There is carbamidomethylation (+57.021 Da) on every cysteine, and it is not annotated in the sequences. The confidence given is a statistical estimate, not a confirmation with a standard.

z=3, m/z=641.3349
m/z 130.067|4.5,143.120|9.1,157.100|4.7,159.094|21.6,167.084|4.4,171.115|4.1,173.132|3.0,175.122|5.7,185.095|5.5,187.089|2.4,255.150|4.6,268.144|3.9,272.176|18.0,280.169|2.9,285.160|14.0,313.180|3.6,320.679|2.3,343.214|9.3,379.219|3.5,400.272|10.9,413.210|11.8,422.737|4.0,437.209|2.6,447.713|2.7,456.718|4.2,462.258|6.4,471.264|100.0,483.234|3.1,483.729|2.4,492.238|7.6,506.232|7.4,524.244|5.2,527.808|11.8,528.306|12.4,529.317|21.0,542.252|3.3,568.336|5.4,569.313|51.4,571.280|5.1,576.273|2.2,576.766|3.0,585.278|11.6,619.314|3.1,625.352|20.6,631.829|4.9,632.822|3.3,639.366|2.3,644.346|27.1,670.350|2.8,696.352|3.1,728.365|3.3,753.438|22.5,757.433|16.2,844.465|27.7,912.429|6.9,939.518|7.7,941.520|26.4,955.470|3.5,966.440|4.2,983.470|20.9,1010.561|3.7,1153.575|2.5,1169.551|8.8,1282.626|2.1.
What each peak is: 175.122 (y1+), 272.176 (y2+), 400.272 (y3+), 529.317 (y4+), 644.346 (y5+), 757.433 (y6+), 379.219 (y6++), 844.465 (y7+), 422.737 (y7++), 941.520 (y8+), 471.264 (y8++), 527.808 (y9++), 313.180 (b5++), 255.150 (y2-NH3+), 462.258 (y8-H2O++), 143.120 (int. GI-CO), 157.100 (int. PS-CO), 167.084 (int. PS-H2O), 171.115 (int. GI), 185.095 (int. PS), 413.210 (int. DLPS), 542.252 (int. PSLDE), 670.350 (int. PSLDEK), 528.306 (y9++ M+1)
Sequence: YGIYKQDLPSLDEKPR (99%)
Modifications: none; Precursor mass error: -6.1 ppm; Protein match: Heat shock protein 105 kDa (HSPH1, Q92598); Protein's organism: Homo sapiens; Measured neutral mass: 1920.983 Da; Stretches of unproven order: Y1-K5, Q6-D7

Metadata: The sample analysed here came from Homo sapiens. Fragmentation was carried out by HCD.